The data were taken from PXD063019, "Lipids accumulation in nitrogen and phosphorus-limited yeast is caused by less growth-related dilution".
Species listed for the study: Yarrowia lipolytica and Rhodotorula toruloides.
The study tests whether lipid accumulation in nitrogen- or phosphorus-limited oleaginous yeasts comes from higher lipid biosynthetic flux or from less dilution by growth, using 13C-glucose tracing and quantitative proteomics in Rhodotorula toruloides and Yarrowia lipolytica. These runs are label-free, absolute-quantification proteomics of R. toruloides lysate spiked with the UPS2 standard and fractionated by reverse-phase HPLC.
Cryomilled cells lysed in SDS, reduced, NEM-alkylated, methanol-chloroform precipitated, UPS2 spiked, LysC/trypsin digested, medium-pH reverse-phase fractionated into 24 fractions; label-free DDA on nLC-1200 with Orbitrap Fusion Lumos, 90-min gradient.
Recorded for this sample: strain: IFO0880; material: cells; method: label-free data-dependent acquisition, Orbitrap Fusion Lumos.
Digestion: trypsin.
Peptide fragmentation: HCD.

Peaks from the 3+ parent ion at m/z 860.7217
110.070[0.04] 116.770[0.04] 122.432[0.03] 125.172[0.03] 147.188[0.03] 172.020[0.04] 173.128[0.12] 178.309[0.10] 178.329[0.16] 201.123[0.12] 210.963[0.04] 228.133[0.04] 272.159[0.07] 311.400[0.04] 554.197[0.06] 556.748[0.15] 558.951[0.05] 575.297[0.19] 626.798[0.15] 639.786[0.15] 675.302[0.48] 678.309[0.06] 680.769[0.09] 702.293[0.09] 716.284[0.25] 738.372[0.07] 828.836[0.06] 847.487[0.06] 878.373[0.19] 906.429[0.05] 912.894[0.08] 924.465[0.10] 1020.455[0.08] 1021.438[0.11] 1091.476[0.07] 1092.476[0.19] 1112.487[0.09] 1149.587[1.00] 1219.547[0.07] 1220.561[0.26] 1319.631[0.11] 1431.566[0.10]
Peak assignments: y6 738.372, y8 924.465, y10 1149.587, y10^2+ 575.297, y22^2+ 1219.547, b7 678.309, b9 878.373, b11 1112.487, b11^2+ 556.748, b13^2+ 680.769, b14 1431.566, b14^2+ 716.284, b16^2+ 828.836, b18-18^2+ 912.894, internal-PHPC(+47.98)A 554.197, imm(H) 110.070
Rank 1: AAHSSHSAEPHPC(+47.98)APQSVIDTFSR, uncertain
Measured neutral mass: 2579.143 Da